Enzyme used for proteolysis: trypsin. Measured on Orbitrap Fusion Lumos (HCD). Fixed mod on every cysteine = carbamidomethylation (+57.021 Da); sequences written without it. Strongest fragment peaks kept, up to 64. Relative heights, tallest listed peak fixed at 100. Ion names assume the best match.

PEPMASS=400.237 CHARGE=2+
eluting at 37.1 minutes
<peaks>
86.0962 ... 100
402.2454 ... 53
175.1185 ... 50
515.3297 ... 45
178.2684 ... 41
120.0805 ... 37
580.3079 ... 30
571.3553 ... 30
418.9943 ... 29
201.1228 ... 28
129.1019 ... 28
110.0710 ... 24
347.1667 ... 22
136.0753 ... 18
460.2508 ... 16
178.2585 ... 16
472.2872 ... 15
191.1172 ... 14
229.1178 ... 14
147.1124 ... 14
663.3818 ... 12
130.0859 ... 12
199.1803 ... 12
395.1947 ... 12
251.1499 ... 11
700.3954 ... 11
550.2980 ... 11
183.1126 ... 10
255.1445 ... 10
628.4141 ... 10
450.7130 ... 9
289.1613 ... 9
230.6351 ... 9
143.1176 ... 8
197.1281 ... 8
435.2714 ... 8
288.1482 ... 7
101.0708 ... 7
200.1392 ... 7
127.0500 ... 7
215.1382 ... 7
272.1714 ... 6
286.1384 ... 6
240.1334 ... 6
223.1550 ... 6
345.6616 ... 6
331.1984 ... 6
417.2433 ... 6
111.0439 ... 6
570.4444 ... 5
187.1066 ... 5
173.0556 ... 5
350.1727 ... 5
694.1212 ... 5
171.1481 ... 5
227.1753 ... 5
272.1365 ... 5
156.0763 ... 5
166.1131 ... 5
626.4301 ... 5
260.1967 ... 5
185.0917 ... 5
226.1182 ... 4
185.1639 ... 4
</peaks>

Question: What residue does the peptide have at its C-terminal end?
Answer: Arginine, R.

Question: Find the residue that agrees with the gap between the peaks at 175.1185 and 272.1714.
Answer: That is a gap of 97.0529, so it matches proline (P) (residue mass 97.0528).

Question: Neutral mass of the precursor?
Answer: Mass (neutral) 798.459 Da, computed as (m/z − 1.00728) × 2.

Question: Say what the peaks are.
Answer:
m/z 175.1185: y1 +R
m/z 272.1714: y2 +P
m/z 472.2872: y4 +SL
m/z 571.3553: y5 +V
m/z 700.3954: y6 +E
m/z 229.1178: b2 +VE
m/z 255.1445: y2-NH3
m/z 201.1228: a2
m/z 86.0962: imm(L/I)

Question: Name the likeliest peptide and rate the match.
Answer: VEVSLPR (0.98)

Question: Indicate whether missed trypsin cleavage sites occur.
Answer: The peptide contains none.

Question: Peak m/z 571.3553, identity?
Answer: Peak at m/z 571.3553, assigned y5: the last 5 residues (VSLPR), charge 1+.

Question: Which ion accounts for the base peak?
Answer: m/z 86.0962: imm(L/I), the immonium ion of leucine or isoleucine.